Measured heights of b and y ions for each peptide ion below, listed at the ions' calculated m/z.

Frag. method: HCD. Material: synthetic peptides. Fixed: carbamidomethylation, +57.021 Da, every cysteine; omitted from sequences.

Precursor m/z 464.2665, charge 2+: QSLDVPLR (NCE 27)
(385.256 100) "y3"
(599.351 47) "y5"
(484.324 45) "y4"
(712.435 27) "y6"
(799.467 12) "y7"
(175.119 10) "y1"
(216.098 8) "b2"
(288.203 4) "y2"
(329.182 3) "b3"
(356.721 2) "y6++"
(444.209 1) "b4"

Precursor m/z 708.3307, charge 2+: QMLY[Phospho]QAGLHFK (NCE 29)
(1156.555 100) "y9"
(1043.471 95) "y8"
(147.113 76) "y1"
(601.346 74) "y5"
(672.383 73) "y6"
(431.240 70) "y3"
(578.781 66) "y9++"
(294.181 31) "y2"
(800.441 27) "y7"
(522.239 24) "y8++"
(635.278 18) "b10++"
(260.106 16) "b2"

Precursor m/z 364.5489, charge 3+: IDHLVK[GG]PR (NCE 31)
(366.177 100) "b3"
(272.172 99) "y2"
(726.462 76) "y5"
(613.378 73) "y4"
(514.310 37) "y3"
(175.119 36) "y1"
(479.261 24) "b4"
(432.264 14) "y6++"
(136.589 12) "y2++"
(578.330 12) "b5"
(489.778 10) "y7++"

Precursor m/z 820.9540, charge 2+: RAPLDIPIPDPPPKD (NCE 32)
(553.298 100) "y5"
(1088.599 82) "y10"
(456.245 26) "y4"
(359.193 8) "y3"
(876.530 7) "b8"
(666.393 5) "b6"
(262.140 2) "y2"
(1185.663 2) "b11"
(382.227 1) "b7++"

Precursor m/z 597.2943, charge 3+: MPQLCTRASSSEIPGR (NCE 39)
(717.362 100) "y13++"
(781.391 100) "y14++"
(829.918 61) "y15++"
(329.193 52) "y3"
(660.820 46) "y12++"
(175.119 40) "y1"
(442.277 40) "y4"
(903.453 17) "y9"
(832.416 16) "y8"
(745.384 13) "y7"
(357.159 11) "b3"
(580.805 11) "y11++"
(658.352 8) "y6"
(571.320 7) "y5"
(165.100 5) "y3++"
(229.101 5) "b2"
(530.281 5) "y10++"
(232.140 4) "y2"
(1219.556 3) "b11"

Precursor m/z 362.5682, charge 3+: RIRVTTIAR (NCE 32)
(175.119 100) "y1"
(465.298 44) "y8++"
(460.288 43) "y4"
(359.240 39) "y3"
(246.156 35) "y2"
(561.336 29) "y5"
(364.232 21) "b6++"
(213.650 20) "b3++"
(270.192 17) "b2"
(420.774 17) "b7++"
(456.293 13) "b8++"
(660.404 13) "y6"
(408.756 6) "y7++"
(313.708 2) "b5++"

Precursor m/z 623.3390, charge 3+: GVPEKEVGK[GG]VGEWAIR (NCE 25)
(856.460 100) "y14++"
(731.383 24) "y6"
(157.097 8) "b2"
(830.452 8) "y7"
(519.783 6) "b9++"
(545.319 6) "y4"
(565.309 6) "y9++"
(743.412 6) "y12++"
(674.362 4) "y5"
(807.934 4) "y13++"
(175.119 2) "y1"
(359.240 2) "y3"
(614.844 2) "y10++"

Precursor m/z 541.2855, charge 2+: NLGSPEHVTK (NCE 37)
(854.437 100) "y8"
(710.383 65) "y6"
(228.134 62) "b2"
(484.288 34) "y4"
(248.160 19) "y2"
(797.415 18) "y7"
(355.695 17) "y6++"
(285.156 14) "b3"
(147.113 12) "y1"
(347.229 10) "y3"
(399.211 7) "y7++"
(613.330 6) "y5"
(967.521 4) "y9"
(372.188 3) "b4"
(834.410 3) "b8"
(427.722 1) "y8++"

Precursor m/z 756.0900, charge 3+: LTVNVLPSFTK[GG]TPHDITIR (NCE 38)
(851.473 100) "y7"
(952.521 44) "y8"
(502.335 30) "y4"
(215.139 20) "b2"
(175.119 19) "y1"
(813.934 16) "y13++"
(1194.659 15) "y9"
(1295.707 15) "y10"
(617.362 14) "y5"
(428.250 12) "b4"
(389.251 11) "y3"
(1626.860 11) "y13"
(527.319 9) "b5"
(721.891 8) "y11++"
(754.421 8) "y6"
(1529.807 7) "y12"
(648.357 6) "y10++"
(870.476 6) "y14++"
(765.407 5) "y12++"
(597.833 4) "y9++"
(1442.775 4) "y11"
(288.203 3) "y2"
(377.714 2) "y6++"
(426.240 2) "y7++"